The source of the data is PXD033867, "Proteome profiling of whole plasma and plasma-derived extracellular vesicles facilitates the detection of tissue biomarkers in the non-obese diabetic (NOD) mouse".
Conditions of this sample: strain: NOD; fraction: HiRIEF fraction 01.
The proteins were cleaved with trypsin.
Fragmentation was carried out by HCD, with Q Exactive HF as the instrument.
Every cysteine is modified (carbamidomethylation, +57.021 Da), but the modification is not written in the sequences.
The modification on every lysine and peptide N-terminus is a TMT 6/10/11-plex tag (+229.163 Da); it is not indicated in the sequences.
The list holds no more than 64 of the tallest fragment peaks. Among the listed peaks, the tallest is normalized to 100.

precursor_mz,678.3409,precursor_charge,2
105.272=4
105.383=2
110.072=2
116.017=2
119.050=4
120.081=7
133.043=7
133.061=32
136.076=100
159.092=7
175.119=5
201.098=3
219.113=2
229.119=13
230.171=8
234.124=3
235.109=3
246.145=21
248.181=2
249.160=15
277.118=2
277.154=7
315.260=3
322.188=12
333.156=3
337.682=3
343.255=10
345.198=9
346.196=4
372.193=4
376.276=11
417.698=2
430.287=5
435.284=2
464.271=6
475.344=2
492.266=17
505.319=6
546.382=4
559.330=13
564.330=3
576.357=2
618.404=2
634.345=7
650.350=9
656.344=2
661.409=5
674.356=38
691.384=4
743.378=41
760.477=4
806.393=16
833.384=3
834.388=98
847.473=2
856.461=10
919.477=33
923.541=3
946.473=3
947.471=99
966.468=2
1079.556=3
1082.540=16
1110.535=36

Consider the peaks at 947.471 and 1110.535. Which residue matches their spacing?
Peak-to-peak difference 163.064; matches tyrosine (Y), residue mass 163.063.

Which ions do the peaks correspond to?
133.061 is y1 | 246.145 is y2 | 343.255 is b1 | 430.287 is b2 | 559.330 is b3 | 674.356 is b4 | 834.388 is b5 | 947.471 is b6 | 1110.535 is b7 | 229.119 is y2-NH3 | 656.344 is b4-H2O | 315.260 is a1 | 806.393 is a5 | 919.477 is a6 | 1082.540 is a7 | 249.160 is int(LY-CO) | 277.154 is int(LY) | 133.043 is immonium C(cam) | 136.076 is immonium Y | 230.171 is cleaved tag

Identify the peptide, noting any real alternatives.
ISEDCLYLN
Estimated confidence: 95%

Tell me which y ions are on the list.
y1 and y2.